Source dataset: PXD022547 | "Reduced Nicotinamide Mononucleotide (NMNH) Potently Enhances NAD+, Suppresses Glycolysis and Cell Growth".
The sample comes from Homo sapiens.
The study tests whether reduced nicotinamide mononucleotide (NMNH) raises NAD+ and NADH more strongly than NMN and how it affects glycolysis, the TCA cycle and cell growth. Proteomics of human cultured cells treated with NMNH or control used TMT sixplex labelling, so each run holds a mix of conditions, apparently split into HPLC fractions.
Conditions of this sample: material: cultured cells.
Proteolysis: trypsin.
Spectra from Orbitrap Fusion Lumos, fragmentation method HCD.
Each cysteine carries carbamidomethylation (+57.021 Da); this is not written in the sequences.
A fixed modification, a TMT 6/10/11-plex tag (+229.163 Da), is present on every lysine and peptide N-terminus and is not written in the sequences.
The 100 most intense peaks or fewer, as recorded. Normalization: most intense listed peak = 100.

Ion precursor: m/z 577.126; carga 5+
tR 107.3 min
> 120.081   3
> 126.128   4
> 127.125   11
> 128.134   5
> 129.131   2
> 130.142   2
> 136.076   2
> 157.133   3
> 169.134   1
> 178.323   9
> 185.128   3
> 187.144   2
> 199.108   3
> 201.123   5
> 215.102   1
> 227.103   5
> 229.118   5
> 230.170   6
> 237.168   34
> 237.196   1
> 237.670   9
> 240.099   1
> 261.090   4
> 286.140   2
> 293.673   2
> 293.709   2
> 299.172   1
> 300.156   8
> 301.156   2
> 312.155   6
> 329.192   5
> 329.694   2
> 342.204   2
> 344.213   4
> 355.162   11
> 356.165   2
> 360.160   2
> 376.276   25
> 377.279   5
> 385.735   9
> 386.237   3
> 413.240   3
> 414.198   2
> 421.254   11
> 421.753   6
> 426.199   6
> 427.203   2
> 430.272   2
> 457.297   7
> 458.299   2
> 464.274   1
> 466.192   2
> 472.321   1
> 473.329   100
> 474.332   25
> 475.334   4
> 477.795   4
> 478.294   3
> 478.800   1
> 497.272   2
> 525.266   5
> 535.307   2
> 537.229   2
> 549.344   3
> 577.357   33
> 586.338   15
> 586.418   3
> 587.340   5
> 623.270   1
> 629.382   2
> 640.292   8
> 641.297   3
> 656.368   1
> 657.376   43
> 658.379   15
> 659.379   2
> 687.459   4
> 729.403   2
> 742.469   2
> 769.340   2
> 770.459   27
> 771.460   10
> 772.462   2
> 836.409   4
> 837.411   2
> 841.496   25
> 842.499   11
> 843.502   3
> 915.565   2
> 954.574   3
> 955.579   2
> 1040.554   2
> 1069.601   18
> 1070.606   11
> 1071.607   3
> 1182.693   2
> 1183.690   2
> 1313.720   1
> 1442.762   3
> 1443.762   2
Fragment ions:
y1 +K: 376.276
y2 +P: 473.329
y2 2+: 237.168
y3 +L: 586.418
y3 2+: 293.709
y4 +T: 687.459
y6 +DL: 915.565
b1 +N: 344.213
b2 +L: 457.297
b3 +E: 586.338
b4 +A: 657.376
b5 +L: 770.459
b6 +A: 841.496
b7 +L: 954.574
b8 +D: 1069.601
b9 +L: 1182.693
b10 +M: 1313.720
b11 +E: 1442.762
a4: 629.382
a5: 742.469
int. AL-CO: 157.133
int. AL: 185.128
int. EP-CO: 199.108
int. LD-CO: 201.123
int. VD: 215.102
int. EP: 227.103
int. LD: 229.118
int. ME: 261.090
int. AVD: 286.140
int. QAV: 299.172
int. ALD: 300.156
int. LDL: 342.204
int. PEQ: 355.162
int. DLM: 360.160
int. LALD: 413.240
int. QAVD: 414.198
int. PEQA: 426.199
int. PEQAV: 525.266
int. PEQAVD: 640.292
intact tag: 230.170
tag reporter: 126.128
tag reporter: 127.125
tag reporter: 128.134
tag reporter: 129.131
tag reporter: 130.142
y2 2+ M+1: 237.670
int. ALD M+1: 301.156
int. PEQ M+1: 356.165
y1 M+1: 377.279
int. PEQA M+1: 427.203
b2 M+1: 458.299
y2 M+1: 474.332
y2 M+2: 475.334
b3 M+1: 587.340
int. PEQAVD M+1: 641.297
b4 M+1: 658.379
b4 M+2: 659.379
b5 M+1: 771.460
b5 M+2: 772.462
b6 M+1: 842.499
b6 M+2: 843.502
b7 M+1: 955.579
b8 M+1: 1070.606
b8 M+2: 1071.607
b9 M+1: 1183.690
b11 M+1: 1443.762
Plausible peptides:
1. NLEALALDLMEPEQAVDLTLPK (firm)
PTMs: only the fixed ones; Molecular formula: C123[13C]8H219N27[15N]2O40S; Calculated mass: 2880.5924 Da; Backbone bonds with an ion: 16 of 21; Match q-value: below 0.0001; Organism: Homo sapiens; Residues whose order the peaks leave open: P12-V16, D17-L18